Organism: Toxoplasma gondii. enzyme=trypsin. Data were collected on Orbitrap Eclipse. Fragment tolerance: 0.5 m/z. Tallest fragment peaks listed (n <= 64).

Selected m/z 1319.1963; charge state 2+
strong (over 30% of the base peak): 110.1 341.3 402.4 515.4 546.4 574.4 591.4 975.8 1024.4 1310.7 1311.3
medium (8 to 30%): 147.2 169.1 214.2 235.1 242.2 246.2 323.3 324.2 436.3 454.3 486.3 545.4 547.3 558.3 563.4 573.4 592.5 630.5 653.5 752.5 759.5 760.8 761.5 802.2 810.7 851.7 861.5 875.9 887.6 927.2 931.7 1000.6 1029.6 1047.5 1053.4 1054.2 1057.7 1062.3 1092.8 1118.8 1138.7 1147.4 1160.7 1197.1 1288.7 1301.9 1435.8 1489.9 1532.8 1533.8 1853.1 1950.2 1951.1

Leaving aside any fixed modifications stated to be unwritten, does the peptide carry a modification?
No, there is none to report.

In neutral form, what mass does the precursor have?
A neutral mass of 2636.378 Da follows from (m/z − 1.00728) × 2.

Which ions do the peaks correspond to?
ion	m/z
y19^2	1024.4
b5	591.4
y18^2	975.8
p-18^2	1310.7
b3	341.3
y5	515.4
imm. H	110.1
b5-17	574.4
y4	402.4
a5	563.4
b5-18	573.4
b2	242.2
b4	454.3
b19^2	1062.3
y2	246.2
y18	1950.2
b4-18	436.3
y6	630.5
y9	1000.6
y17^2	927.2
y20^2	1092.8
b20^2	1118.8
y17	1853.1
y7	759.5
b3-17	324.2
b5 M+1	592.5
b3-18	323.3
y14	1489.9
y8	887.6
y18 M+1	1951.1
y1	147.2
a2	214.2

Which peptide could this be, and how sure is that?
QLVLHPPPHESSESVLQEDLGVVK
Posterior probability: 0.99